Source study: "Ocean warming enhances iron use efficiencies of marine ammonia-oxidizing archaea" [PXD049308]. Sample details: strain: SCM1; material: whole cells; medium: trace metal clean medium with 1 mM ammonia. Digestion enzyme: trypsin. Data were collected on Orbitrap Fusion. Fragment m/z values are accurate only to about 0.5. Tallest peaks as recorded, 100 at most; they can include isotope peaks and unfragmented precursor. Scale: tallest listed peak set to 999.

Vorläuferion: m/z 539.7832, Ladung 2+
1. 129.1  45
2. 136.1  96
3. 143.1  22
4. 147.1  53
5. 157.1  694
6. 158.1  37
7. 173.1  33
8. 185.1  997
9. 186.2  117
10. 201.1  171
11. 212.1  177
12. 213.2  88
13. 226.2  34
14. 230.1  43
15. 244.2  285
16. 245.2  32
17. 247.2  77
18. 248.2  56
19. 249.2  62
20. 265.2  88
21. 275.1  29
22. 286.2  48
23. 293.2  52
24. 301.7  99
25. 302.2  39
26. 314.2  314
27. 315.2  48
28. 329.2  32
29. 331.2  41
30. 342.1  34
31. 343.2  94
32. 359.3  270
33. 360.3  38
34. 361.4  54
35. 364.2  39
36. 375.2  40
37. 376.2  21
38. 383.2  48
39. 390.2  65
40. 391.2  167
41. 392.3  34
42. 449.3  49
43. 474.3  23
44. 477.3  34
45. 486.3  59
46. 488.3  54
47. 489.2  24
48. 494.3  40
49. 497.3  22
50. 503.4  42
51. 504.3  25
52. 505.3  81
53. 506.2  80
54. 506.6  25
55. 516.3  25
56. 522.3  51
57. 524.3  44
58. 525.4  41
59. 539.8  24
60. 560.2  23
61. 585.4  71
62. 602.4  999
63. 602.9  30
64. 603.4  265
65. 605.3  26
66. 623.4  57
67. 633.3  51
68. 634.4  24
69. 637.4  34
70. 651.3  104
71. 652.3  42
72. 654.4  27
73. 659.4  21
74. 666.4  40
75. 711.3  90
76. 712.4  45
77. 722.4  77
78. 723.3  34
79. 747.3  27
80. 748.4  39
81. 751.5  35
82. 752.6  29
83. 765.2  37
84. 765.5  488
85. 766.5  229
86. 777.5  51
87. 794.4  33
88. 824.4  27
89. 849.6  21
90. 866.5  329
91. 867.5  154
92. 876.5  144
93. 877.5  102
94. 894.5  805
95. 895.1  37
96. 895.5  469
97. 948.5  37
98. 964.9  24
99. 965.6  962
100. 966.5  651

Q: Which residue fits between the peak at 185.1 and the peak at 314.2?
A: For a gap of 129.1, the match is glutamate (E), with residue mass 129.0.

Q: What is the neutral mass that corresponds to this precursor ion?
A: It is 1077.552 Da, since (m/z − 1.00728) × 2 gives that value.

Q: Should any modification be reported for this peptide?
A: None to report.

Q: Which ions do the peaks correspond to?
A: y1 at 147.1, y2 at 244.2, y3 at 391.2, y4 at 505.3, y5 at 602.4, y5++ at 301.7, y6 at 765.5, y7 at 894.5, y8 at 965.6, b2 at 185.1, b3 at 314.2, b4 at 477.3, y1-H2O at 129.1, y2-H2O at 226.2, y4-NH3 at 488.3, y5-NH3 at 585.4, y6-NH3 at 748.4, y7-H2O at 876.5, y8-NH3 at 948.5, a2 at 157.1, a3 at 286.2, imm Y at 136.1, y3 isotope at 392.3, y4-NH3 isotope at 489.2, y6 isotope at 766.5, y8 isotope at 966.5

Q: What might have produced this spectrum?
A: {"IAEYPNFPK": 0.99}

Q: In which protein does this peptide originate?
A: Adenine phosphoribosyltransferase (apt, A9A3N4), residues 7 to 15.

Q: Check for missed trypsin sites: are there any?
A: Zero missed sites.

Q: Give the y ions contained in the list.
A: y1, y2, y3, y4, y5, y6, y7 and y8.